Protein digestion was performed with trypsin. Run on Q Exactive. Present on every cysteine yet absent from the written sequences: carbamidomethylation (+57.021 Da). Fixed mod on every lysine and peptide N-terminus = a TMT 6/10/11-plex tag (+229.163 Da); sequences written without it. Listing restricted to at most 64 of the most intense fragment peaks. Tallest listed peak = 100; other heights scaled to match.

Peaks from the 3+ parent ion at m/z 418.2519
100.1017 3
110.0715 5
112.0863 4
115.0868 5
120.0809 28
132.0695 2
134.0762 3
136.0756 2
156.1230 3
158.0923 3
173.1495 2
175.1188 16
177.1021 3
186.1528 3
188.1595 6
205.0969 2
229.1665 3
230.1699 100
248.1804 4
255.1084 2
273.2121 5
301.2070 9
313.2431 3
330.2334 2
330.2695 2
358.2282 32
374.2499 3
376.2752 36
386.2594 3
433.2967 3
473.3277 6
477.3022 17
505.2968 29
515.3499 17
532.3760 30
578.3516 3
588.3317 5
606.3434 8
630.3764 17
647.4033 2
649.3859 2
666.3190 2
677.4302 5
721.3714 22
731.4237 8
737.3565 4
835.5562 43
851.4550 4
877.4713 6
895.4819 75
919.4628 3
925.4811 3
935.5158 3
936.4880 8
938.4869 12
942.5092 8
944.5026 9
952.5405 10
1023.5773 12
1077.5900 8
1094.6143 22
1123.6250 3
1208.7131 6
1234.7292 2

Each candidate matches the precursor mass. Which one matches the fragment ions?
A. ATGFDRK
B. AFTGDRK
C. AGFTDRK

C
b and y ions matched in the spectrum: 8 for A, 8 for B and 10 for C.

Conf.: almost certain, 99%
What each peak is: 112.0863: immonium R-17, 120.0809: immonium F, 177.1021: int(GF-28), 205.0969: int(GF), 230.1699: whole tag, 273.2121: a1, 301.2070: b1, 330.2334: a2, 358.2282: b2, 376.2752: y1, 477.3022: a3, 505.2968: b3, 515.3499: y2-17, 532.3760: y2, 578.3516: a4, 588.3317: b4-18, 606.3434: b4, 630.3764: y3-17, 647.4033: y3, 721.3714: b5, 731.4237: y4-17, 877.4713: b6, 935.5158: y6-17, 952.5405: y6